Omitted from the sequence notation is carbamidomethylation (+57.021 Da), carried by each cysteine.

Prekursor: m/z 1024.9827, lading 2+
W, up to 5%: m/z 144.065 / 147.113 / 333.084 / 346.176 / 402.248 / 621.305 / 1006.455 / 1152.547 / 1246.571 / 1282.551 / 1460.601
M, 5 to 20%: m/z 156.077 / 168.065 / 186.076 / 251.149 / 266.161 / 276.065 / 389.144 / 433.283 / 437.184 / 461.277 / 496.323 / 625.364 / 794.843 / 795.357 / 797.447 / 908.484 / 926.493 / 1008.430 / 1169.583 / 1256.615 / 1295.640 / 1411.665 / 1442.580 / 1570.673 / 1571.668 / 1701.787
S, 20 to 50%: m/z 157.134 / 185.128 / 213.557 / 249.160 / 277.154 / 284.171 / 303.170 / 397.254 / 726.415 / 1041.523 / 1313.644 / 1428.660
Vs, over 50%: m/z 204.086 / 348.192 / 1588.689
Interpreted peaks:
| m/z | ion |
|---|---|
| 147.113 | y1 |
| 157.134 | a2 |
| 185.128 | b2 |
| 249.160 | internal IY-CO |
| 251.149 | internal IH |
| 266.161 | y2-H2O |
| 276.065 | internal CD |
| 277.154 | internal IY |
| 284.171 | y2 |
| 333.084 | internal CDG |
| 348.192 | b3 |
| 397.254 | y3 |
| 433.283 | a4 |
| 437.184 | internal YIC |
| 461.277 | b4 |
| 496.323 | y4 |
| 621.305 | b5 |
| 625.364 | y5 |
| 726.415 | y6 |
| 794.843 | y14++ |
| 797.447 | y7 |
| 908.484 | y8-H2O |
| 926.493 | y8 |
| 1008.430 | b9 |
| 1041.523 | y9 |
| 1152.547 | y10-NH3 |
| 1169.583 | y10 |
| 1256.615 | y11 |
| 1295.640 | y12-H2O |
| 1313.644 | y12 |
| 1428.660 | y13 |
| 1570.673 | y14-H2O |
| 1571.668 | y14-NH3 |
| 1588.689 | y14 |
| 1701.787 | y15 |
Matches:
* AIYICDGSQDEATEVIHK - confident
Modifications: only the fixed ones | Formula: C87H137N23O32S | Theoretical neutral mass: 2047.9521 Da | Precursor mass error: -0.6 ppm | Explained intensity: 80% | Cleavages seen: 16 of 17 | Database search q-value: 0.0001 | Protein match: phosphoenolpyruvate carboxykinase (GTP) (DPMN_174514, A0A9D4E6I1) | Taxon: Dreissena polymorpha | Precursor neutral mass: 2047.951 Da

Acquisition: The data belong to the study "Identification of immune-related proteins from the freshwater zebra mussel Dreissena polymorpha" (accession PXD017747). Sample from Dreissena polymorpha. The protein sample was treated with trypsin for digestion. Data acquired on Q Exactive HF.